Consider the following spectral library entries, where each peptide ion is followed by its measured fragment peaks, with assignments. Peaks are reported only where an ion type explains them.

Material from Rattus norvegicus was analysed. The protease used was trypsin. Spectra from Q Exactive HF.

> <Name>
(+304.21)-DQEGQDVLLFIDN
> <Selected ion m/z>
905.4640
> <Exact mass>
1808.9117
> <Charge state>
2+
# MZ;Intensity;label
120.0808;1936;immonium F
233.1649;1262;internal LF-CO
248.0878;1134;y2
261.1596;1116;internal LF
301.1145;588;internal GQD
305.2146;659;cleaved tag
361.1721;585;y3
508.2404;596;y4
677.3431;1169;b3
862.4235;1606;b5
977.4501;9912;b6
1048.5237;1410;a7
1076.5186;10000;b7
1189.6028;6665;b8
1302.6876;3008;b9
1449.7561;673;b10
Match probability: 99%

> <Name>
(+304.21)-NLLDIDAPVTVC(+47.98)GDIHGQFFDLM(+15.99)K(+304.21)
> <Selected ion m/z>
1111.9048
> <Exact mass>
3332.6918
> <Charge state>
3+
# MZ;Intensity;label
110.0712;2751;immonium H
419.2572;1658;b1
423.1988;1113;internal GDIH
451.3199;3320;y1
532.3417;2238;b2
534.3571;1389;y2-CH4SO
598.3552;1426;y2
645.4258;2446;b3
647.4413;1558;y3-CH4SO
711.4396;1604;y3
760.4546;8462;b4
826.4665;1743;y4
873.5361;3081;b5
909.5366;1705;y5-CH4SO
973.5349;2024;y5
988.5637;8804;b6
1056.6063;1798;y6-CH4SO
1059.6008;10000;b7
1120.6034;1947;y6
1241.6866;2448;y8-CH4SO
1255.7228;2832;b9
1305.6832;2876;y8
1338.7616;1428;b10-H2O
1356.7705;1571;b10
1378.7451;3076;y9-CH4SO
1437.8287;1840;b11-H2O
1442.7426;4810;y9
1455.8401;1677;b11
1555.8257;1913;y10
1663.8763;3689;y12-CH4SO
1670.8521;1031;y11
1709.8561;1053;y12-H2O
1727.8734;5605;y12
Match probability: 90%